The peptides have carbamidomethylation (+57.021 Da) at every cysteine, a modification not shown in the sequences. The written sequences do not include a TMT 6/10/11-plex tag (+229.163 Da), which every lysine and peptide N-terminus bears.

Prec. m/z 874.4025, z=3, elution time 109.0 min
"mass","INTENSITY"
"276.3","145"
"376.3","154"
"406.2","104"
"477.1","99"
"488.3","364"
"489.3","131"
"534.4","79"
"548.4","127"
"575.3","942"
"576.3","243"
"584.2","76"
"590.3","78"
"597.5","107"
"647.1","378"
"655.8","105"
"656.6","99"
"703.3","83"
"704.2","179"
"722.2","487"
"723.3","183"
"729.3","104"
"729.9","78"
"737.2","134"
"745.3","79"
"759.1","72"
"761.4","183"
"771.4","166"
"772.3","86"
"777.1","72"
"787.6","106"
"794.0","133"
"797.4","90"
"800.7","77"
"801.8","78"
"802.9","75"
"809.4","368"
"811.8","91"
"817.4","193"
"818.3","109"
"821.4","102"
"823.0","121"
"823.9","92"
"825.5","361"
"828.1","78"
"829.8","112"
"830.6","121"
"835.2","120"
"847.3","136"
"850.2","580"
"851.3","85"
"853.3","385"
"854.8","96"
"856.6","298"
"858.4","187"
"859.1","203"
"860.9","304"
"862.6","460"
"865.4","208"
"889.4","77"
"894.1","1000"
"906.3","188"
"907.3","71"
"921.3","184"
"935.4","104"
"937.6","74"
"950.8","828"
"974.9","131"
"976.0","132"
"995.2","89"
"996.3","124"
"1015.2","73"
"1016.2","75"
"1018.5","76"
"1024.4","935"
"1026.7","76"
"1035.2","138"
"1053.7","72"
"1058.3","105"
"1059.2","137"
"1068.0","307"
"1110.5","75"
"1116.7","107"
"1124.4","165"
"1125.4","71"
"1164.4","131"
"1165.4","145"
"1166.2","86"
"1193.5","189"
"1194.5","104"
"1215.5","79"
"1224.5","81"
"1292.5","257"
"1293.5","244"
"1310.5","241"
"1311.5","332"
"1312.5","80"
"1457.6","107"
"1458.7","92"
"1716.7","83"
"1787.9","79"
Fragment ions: 376.3 = b4²⁺ | 488.3 = y4 | 489.3 = y4 isotope | 575.3 = y5 | 576.3 = y5 isotope | 584.2 = b3 | 704.2 = y6-H2O | 722.2 = y6 | 723.3 = y6 isotope | 729.3 = b10²⁺ | 745.3 = b11-H3PO4²⁺ | 794.0 = b11²⁺ | 809.4 = b12-H3PO4²⁺ | 817.4 = y7-H2O | 835.2 = y7 | 858.4 = b12²⁺ | 889.4 = y8-NH3 | 894.1 = b13²⁺ | 906.3 = y8 | 907.3 = y8 isotope | 950.8 = b14²⁺ | 974.9 = b15-H3PO4²⁺ | 1024.4 = b15²⁺ | 1124.4 = b7 | 1125.4 = b7 isotope | 1164.4 = y10 or b18-H2O²⁺ | 1193.5 = b8-H2O | 1194.5 = b8-H2O isotope | 1224.5 = b19²⁺ | 1292.5 = b9-H2O | 1310.5 = b9 | 1311.5 = y11 | 1312.5 = y11 isotope | 1457.6 = b10 | 1458.7 = b10 isotope
Candidates: {"LQLS(+79.97)DEESVFEEALM(+15.99)SPDTR": "99%"}
Modified residues: phosphorylation on S4 and oxidation on M15; Formula: C105[13C]4H175N25[15N]O44PS; Bond coverage: 12 of 19; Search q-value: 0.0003; Protein: Pleckstrin homology-like domain family B member 2 (PHLDB2, Q86SQ0); Residues: 486-505; Taxon: Homo sapiens; Order taken from the database: L1-L3, D5-E7, S8-V9, P17-T19

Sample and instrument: Source species: Homo sapiens. The sample: strain: HEK293T; material: cells; extract: phosphopeptide enrichment (Fe-NTA); fraction: 4. Proteins were proteolysed with trypsin. Tandem mass spectra were obtained on Orbitrap Fusion Lumos by means of CID fragmentation. Fragments were measured at unit resolution, so match them within 0.5 m/z.